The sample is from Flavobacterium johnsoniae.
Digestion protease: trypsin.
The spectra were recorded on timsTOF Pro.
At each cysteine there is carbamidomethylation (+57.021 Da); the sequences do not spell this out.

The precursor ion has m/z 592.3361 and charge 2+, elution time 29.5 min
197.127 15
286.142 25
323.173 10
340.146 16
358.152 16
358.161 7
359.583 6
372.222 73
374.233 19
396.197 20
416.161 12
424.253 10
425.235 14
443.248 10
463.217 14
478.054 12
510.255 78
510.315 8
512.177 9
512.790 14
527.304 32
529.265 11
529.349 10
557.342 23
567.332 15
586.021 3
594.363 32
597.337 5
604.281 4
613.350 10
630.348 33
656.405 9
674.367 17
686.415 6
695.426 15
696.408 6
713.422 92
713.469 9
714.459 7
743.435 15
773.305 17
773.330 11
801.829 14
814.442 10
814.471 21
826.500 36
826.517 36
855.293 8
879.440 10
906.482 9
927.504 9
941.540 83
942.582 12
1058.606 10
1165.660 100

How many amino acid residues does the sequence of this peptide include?
Length: 11 residues.

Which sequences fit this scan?
EIDLGVGKPQK
Probability: 0.99

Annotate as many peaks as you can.
372.22 -> y3, 557.34 -> y5, 656.41 -> y6, 713.42 -> y7, 826.52 -> y8, 941.54 -> y9, 358.16 -> b3, 696.41 -> y7-NH3, 340.15 -> b3-H2O, 510.26 -> b5-H2O

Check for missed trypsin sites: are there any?
It has none.

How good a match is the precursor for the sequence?
We calculate m/z 592.3377, so the error is -2.7 ppm.

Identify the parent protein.
Uncharacterized protein (Fjoh_3723, A5FDI8), residues 71 to 81.